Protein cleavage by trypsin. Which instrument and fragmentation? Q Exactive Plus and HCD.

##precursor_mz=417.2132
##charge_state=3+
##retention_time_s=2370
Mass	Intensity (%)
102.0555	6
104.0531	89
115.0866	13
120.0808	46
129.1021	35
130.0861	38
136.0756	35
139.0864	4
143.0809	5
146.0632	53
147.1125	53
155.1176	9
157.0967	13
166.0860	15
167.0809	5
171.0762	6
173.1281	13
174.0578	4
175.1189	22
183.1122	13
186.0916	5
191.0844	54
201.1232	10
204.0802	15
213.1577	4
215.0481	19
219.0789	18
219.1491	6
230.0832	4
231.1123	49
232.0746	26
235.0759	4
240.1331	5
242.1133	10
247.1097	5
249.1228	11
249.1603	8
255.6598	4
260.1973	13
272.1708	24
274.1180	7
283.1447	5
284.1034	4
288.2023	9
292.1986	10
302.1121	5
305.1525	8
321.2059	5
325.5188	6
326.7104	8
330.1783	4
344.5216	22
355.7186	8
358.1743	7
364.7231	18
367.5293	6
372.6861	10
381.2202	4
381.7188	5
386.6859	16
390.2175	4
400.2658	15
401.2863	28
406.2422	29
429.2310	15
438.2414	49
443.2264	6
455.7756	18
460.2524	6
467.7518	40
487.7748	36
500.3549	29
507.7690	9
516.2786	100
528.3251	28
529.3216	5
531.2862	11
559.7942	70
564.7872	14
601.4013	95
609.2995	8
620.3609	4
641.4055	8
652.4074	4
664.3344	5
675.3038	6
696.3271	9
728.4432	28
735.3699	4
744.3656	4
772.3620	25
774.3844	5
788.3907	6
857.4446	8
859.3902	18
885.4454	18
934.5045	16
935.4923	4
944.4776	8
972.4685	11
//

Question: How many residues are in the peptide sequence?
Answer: A total of 10 residues.

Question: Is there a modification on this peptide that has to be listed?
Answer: No modification to report.

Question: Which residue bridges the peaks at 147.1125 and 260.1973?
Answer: The gap amounts to 113.0848; the matching residue is leucine or isoleucine (L/I) at residue mass 113.0841.

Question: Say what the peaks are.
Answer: 102.06 imm E | 104.05 imm M | 129.10 y1-H2O | 130.09 y1-NH3 | 136.08 imm Y | 147.11 y1 | 191.08 a2 | 219.08 b2 | 260.20 y2 | 344.52 y8^3 | 467.75 y7^2 | 507.77 y8-NH3^2 | 516.28 y8^2 | 559.79 y9^2 | 609.30 internal-PPREE | 675.30 internal-PREEY | 772.36 internal-PPREEY | 788.39 internal-PREEYI | 934.50 y7

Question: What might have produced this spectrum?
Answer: MSPPREEYIK
P(correct): 0.98
Likely also present: EFVM(+15.99)SIQKPR [z=3] - 175.12 y1 | 272.17 y2 | 400.27 y3 | 528.33 y4 | 641.41 y5 | 728.44 y6